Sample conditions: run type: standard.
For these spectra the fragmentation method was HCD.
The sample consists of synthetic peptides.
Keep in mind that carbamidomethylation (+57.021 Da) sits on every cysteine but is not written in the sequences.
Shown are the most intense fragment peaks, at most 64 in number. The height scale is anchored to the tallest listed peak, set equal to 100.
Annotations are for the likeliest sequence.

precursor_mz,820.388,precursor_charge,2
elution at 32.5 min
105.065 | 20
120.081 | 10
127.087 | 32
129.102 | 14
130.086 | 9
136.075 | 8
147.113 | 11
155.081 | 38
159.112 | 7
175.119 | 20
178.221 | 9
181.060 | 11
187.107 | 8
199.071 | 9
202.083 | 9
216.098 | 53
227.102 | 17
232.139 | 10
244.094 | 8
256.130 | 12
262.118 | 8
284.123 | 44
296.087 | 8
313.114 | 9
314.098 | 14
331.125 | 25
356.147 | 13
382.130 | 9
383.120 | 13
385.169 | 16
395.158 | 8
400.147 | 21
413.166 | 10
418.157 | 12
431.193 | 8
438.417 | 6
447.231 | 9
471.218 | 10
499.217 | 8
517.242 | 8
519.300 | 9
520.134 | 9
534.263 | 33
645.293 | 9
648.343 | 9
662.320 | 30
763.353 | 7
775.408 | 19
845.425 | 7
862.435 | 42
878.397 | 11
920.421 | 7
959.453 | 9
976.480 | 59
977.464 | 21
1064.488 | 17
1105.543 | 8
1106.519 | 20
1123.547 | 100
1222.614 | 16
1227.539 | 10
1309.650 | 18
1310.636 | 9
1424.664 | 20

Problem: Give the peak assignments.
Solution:
y1 +R: 175.119
y2 +G: 232.139
y4 +NT: 447.231
y5 +S: 534.263
y6 +Q: 662.320
y7 +I: 775.408
y8 +S: 862.435
y9 +N: 976.480
y10 +F: 1123.547
y11 +V: 1222.614
y12 +S: 1309.650
y13 +D: 1424.664
b2 +SQ: 216.098
b3 +D: 331.125
b4 +S: 418.157
b10: 1106.519
y5-NH3: 517.242
y6-NH3: 645.293
y9-NH3: 959.453
y10-H2O: 1105.543
b2-NH3: 199.071
b3-H2O: 313.114
b3-NH3: 314.098
b4-H2O: 400.147
b5-H2O: 499.217
SV-CO internal: 159.112
SV internal: 187.107
NS internal: 202.083
QD internal: 244.094
FN internal: 262.118
immonium F: 120.081

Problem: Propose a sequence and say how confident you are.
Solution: SQDSVFNSIQSNTGR 0.99

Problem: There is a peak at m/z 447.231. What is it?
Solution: The ion observed at m/z 447.231 is y4. It represents the last 4 residues (NTGR), charge 1+.

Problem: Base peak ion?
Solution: m/z: 1123.547 | Ion: y10 | Description: the last 10 residues (FNSIQSNTGR), charge 1+